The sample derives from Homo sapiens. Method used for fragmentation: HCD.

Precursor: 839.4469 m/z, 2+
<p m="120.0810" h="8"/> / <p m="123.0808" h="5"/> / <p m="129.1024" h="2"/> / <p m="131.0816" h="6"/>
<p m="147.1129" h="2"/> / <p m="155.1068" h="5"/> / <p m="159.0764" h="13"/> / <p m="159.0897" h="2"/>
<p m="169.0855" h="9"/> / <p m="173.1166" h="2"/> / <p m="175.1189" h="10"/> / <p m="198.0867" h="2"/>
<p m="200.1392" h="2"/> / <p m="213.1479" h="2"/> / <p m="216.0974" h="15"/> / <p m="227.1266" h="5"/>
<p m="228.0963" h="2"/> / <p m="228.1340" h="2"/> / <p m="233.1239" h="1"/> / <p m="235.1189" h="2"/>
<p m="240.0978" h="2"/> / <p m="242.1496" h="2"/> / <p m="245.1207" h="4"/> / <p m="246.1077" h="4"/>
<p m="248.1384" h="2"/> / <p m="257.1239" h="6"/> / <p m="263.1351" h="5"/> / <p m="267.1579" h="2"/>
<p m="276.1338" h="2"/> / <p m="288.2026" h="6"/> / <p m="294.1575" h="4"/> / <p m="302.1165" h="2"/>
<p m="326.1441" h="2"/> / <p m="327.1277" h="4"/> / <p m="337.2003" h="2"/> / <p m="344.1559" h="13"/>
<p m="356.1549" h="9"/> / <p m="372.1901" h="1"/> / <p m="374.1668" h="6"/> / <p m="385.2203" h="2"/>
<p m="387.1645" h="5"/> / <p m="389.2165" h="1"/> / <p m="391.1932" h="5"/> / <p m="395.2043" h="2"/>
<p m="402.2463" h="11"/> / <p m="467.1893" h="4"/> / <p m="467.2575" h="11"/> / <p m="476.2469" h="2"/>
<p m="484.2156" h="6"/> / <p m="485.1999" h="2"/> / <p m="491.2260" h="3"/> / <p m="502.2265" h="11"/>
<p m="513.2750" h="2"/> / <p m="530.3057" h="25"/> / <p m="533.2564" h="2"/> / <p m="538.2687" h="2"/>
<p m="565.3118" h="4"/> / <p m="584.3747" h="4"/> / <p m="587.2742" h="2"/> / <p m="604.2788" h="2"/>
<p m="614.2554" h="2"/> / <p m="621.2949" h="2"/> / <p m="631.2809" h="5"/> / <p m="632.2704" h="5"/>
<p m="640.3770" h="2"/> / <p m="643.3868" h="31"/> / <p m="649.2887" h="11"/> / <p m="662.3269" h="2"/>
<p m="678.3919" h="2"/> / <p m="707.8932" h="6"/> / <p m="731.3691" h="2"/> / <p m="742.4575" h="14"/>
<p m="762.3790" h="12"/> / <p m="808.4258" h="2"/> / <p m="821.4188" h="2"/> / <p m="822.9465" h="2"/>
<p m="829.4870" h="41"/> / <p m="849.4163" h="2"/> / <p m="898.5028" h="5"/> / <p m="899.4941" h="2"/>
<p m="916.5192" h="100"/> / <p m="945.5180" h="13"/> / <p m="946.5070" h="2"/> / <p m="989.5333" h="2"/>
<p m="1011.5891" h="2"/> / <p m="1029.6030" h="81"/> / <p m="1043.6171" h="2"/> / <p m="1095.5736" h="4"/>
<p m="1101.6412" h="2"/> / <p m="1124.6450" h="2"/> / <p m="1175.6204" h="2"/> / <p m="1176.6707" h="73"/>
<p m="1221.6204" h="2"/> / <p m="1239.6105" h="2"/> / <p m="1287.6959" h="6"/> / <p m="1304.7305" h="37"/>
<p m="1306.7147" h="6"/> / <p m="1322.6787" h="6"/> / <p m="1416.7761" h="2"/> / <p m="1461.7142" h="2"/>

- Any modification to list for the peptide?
  No modification to report.

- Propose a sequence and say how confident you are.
  SASQQFLSSVIQNLR
Assignment confidence: 99%

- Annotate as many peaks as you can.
  120.0810: immonium F
131.0816: a2
159.0764: b2
175.1189: y1
198.0867: int. SQ-H2O
200.1392: int. NL-CO
216.0974: int. SQ
228.0963: b3-H2O
228.1340: int. NL
242.1496: int. IQ
246.1077: b3
248.1384: int. QF-CO
257.1239: int. QQ
276.1338: int. QF
288.2026: y2
326.1441: int. SQQ-H2O
344.1559: int. SQQ
356.1549: b4-H2O
374.1668: b4
385.2203: y3-NH3
389.2165: int. QFL
402.2463: y3
476.2469: int. QFLS
484.2156: b5-H2O
485.1999: b5-NH3
491.2260: int. SQQF
502.2265: b5
513.2750: y4-NH3
530.3057: y4
621.2949: a6
631.2809: b6-H2O
632.2704: b6-NH3
643.3868: y5
649.2887: b6
707.8932: y12-H2O²⁺
742.4575: y6
762.3790: b7
821.4188: a8
829.4870: y7
849.4163: b8
898.5028: y8-H2O
899.4941: y8-NH3
916.5192: y8
1011.5891: y9-H2O
1029.6030: y9
1176.6707: y10
1287.6959: y11-NH3
1304.7305: y11

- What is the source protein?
  26S proteasome non-ATPase regulatory subunit 1 (PSMD1, Q99460), residues 255 to 269.

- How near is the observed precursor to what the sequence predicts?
  Theory gives m/z 839.4496; the error is then -3.2 ppm.

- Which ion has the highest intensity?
  At m/z 916.5192: y8, corresponding to the last 8 residues (SSVIQNLR), charge 1+.

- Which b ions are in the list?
  b2, b3, b4, b5, b6, b7 and b8.